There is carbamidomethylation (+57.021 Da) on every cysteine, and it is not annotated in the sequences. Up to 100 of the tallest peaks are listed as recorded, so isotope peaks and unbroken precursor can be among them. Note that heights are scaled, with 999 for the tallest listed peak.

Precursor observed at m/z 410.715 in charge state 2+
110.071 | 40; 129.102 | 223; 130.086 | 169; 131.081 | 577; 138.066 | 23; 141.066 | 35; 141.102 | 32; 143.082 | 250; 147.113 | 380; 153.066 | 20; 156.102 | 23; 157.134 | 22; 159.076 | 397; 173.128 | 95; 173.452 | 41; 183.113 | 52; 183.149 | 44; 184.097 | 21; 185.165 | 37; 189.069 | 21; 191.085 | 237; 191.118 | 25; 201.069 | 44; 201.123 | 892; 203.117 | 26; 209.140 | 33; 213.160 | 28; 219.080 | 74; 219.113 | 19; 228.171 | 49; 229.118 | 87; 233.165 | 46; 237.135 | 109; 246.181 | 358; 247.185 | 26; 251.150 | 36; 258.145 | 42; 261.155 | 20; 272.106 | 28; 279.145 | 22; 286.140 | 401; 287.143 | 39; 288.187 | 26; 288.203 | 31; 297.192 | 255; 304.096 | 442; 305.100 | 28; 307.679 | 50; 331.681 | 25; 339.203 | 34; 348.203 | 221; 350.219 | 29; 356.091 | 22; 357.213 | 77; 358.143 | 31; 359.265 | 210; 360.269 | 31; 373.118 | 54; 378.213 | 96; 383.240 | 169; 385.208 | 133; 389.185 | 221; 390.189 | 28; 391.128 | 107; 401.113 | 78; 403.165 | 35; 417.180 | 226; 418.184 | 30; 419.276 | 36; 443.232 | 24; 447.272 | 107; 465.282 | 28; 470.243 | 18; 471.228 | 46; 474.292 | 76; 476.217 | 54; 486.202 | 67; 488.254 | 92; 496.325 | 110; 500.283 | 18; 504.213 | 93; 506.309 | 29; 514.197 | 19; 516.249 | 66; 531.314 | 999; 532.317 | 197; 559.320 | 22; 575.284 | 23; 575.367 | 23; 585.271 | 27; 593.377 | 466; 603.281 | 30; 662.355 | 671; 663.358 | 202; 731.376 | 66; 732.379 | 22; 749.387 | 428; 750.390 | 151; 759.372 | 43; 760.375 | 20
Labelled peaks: 147.113: y1 +K, 246.181: y2 +V, 359.265: y3 +L, 474.292: y4 +D, 531.314: y5 +G, 662.355: y6 +M, 331.681: y6(2+), 749.387: y7 +S, 159.076: b2 +AS, 129.102: y1-H2O, 130.086: y1-NH3, 228.171: y2-H2O, 731.376: y7-H2O, 141.066: b2-H2O, 272.106: b3-H2O, 131.081: a2, 286.140: int. GDL, 304.096: int. MGD, 385.208: int. GDLV, 391.128: int. SMGD, 417.180: int. MGDL, 247.185: y2 M+1, 287.143: int. GDL M+1, 305.100: int. MGD M+1, 360.269: y3 M+1, 418.184: int. MGDL M+1, 532.317: y5 M+1, 663.358: y6 M+1, 732.379: y7-H2O M+1, 750.390: y7 M+1
Candidates:
- ASMGDLVK, 0.99
Explained intensity: 56%
Bond coverage: 7 of 7
Source protein: Anaerobic C4-dicarboxylate transporter (SMUL_1681, A0AA86DY85)
Measured neutral mass: 819.415 Da
Residues whose order the peaks leave open: none

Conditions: Species listed for the study: Sulfurospirillum multivorans and Sulfurospirillum cavolei NBRC 109482. Proteomics of Sulfurospirillum multivorans and Sulfurospirillum cavolei to study fermentative hydrogen production. Cells were grown on pyruvate alone (fermentation) or pyruvate with fumarate as electron acceptor (respiration), and their proteomes were compared to identify the hydrogenase and enzymes involved in fermentation. Recorded for this sample: material: cells; extract: crude extract, short SDS gel cleanup. Digestion was done with trypsin. The mass spectrometer used was Orbitrap Fusion, with HCD as the fragmentation method.